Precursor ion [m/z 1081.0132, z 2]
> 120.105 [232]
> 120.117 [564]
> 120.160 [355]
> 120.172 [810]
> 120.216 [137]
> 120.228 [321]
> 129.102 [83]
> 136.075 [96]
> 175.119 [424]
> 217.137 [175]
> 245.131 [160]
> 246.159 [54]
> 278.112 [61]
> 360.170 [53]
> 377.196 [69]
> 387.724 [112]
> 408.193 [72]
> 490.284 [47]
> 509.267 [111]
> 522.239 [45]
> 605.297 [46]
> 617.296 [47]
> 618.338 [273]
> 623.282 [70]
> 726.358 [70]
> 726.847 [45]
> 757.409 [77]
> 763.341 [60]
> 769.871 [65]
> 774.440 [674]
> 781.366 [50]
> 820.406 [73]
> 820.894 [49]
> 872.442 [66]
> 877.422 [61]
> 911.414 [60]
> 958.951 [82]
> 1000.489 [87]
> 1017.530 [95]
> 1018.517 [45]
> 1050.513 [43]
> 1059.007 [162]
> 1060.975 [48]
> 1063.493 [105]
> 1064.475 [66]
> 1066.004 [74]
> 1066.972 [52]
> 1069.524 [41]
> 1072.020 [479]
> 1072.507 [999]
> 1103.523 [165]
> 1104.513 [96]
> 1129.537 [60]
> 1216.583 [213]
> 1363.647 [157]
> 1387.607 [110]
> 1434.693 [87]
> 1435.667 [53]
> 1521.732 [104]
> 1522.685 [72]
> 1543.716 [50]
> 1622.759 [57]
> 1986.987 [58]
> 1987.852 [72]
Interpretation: MLYNTSAFSEQDRGALMAR (99%)
Theoretical neutral mass: 2160.0092 Da
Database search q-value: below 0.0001
Residues whose order the peaks leave open: M1-L2, S9-E10, Q11-D12, G14-A15
Fragment matches:
y1	175.12
y2	246.16
y3	377.20
y4	490.28
y6	618.34
y7	774.44
y9	1017.53
y9²⁺	509.27
y11²⁺	617.30
y13²⁺	726.36
y14²⁺	769.87
y15²⁺	820.41
y16²⁺	877.42
y17²⁺	958.95
b2	245.13
b3	408.19
b4	522.24
b5	623.28
b7	781.37
b12	1387.61
y3-NH3	360.17
y7-NH3	757.41
y8-NH3	872.44
y9-NH3	1000.49
y10-NH3	1129.54
y11-NH3	1216.58
y12-NH3	1363.65
y13-NH3	1434.69
y14-NH3	1521.73
y15-NH3	1622.76
b7-H2O	763.34
b8-NH3	911.41
a2	217.14
p-H2O²⁺	1072.02
p-NH3²⁺	1072.51
internal-YN	278.11
Y immonium	136.08

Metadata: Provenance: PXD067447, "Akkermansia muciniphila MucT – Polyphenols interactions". This one is from Akkermansia muciniphila ATCC BAA-835. Sample conditions: strain: MucT (ATCC BAA-835); material: cells; medium: basal medium; treatment: vehicle control; time: 12 h. Digest: trypsin. Instrument used: Orbitrap Exploris 480. Fragmentation used: HCD.